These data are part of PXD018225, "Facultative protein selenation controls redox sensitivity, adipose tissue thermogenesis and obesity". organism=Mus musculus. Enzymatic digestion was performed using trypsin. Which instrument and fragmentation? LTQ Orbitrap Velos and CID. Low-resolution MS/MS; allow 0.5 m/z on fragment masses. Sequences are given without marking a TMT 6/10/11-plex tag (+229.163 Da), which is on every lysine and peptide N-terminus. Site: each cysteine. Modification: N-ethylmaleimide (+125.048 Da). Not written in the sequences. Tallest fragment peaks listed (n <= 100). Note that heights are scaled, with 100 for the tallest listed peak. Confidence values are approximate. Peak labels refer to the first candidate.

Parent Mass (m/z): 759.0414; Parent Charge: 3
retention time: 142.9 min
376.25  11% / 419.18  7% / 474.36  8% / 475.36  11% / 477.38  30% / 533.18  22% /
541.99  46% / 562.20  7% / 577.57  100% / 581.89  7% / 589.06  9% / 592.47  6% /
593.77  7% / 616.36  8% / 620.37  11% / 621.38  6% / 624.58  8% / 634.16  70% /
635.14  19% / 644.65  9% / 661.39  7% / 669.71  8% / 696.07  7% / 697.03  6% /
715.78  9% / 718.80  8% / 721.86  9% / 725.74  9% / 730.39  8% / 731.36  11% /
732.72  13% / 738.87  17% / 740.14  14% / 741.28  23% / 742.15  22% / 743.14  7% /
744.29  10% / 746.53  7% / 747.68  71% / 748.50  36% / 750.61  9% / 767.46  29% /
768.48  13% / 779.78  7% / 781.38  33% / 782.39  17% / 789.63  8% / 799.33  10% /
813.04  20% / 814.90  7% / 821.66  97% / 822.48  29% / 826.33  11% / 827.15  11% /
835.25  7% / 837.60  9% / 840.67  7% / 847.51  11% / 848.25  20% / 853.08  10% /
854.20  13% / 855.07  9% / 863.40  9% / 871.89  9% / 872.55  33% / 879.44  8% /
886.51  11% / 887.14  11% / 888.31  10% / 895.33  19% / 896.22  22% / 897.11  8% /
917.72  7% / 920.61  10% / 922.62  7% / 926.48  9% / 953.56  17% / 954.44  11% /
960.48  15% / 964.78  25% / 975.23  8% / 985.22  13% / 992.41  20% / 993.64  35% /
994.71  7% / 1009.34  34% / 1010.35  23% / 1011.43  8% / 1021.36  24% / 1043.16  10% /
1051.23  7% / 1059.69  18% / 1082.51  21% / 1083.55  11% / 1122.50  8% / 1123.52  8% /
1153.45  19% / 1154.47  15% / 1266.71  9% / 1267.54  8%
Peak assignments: y3 (419.18), b5 2+ (477.38), y4 (533.18), b6 2+ (541.99), a3 (592.47), y5-H2O (616.36), b3 (620.37), y5 (634.16), y5 iso1 (635.14), b10 2+ (747.68), b4 (767.46), b4 iso1 (768.48), y6 (781.38), y6 iso1 (782.39), b11 2+ (821.66), b12 2+ (871.89), y7 (895.33), b5 (953.56), b5 iso1 (954.44), b14 2+ (993.64), y8 (1009.34), y8 iso1 (1010.35), b15 2+ (1051.23), b6 (1082.51), b6 iso1 (1083.55), y9 (1122.50), b7 (1153.45), b7 iso1 (1154.47), b8 (1266.71), b8 iso1 (1267.54)
Leading candidate: VQYFWEALNNFTNEDR, 0.99
Modified residues: only the fixed ones
Elemental formula: C101[13C]4H148N25[15N]O31
Calculated mass: 2274.0908 Da
Precursor error: +5.1 ppm
Matched intensity: 44%
Cleavages seen: 13 of 15
From protein: E3 ubiquitin-protein ligase HECTD3 (Hectd3, Q3U487)
Location: 770-785
Measured neutral mass: 2274.102 Da